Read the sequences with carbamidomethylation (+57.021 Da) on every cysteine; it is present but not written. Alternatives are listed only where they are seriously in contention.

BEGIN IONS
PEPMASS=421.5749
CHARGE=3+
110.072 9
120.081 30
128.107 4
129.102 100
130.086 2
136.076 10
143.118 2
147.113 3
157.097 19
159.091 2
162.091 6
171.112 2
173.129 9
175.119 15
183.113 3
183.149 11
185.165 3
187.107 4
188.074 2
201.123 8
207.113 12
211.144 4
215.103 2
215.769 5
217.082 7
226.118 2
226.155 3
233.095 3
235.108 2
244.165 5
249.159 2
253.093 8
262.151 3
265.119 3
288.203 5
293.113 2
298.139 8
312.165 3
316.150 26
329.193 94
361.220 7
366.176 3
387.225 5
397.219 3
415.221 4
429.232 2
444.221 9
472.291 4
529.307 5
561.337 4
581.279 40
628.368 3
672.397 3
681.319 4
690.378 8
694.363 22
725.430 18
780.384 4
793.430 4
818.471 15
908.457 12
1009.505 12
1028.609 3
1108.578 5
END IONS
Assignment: FSPIKESIVSR
Chance of being right: 99%
Modified residues: none
Calculated monoisotopic mass: 1261.7030 Da
Precursor mass error: -0.1 ppm
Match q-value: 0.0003
Precursor neutral mass: 1261.703 Da
Order not shown by the fragments: F1-S2, P3-I4, S7-I8
Peak labels:
- y1, 175.119
- y2, 262.151
- y3, 361.220
- y5, 561.337
- y6, 690.378
- y7, 818.471
- y9, 1028.609
- b2, 235.108
- a2, 207.113
- Imm-F, 120.081

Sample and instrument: The sample is from Brachypodium distachyon. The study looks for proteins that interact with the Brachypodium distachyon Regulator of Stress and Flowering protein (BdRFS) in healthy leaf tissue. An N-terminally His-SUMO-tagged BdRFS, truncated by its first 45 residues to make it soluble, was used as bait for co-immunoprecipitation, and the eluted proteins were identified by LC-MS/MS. Conditions of this sample: material: leaf; health: healthy; extract: co-immunoprecipitation eluate, in-gel trypsin digest. Proteins were cut into peptides with trypsin. MS instrument: Q Exactive HF. Processing: isotope clusters collapsed and converted to charge 1; other peaks left as measured.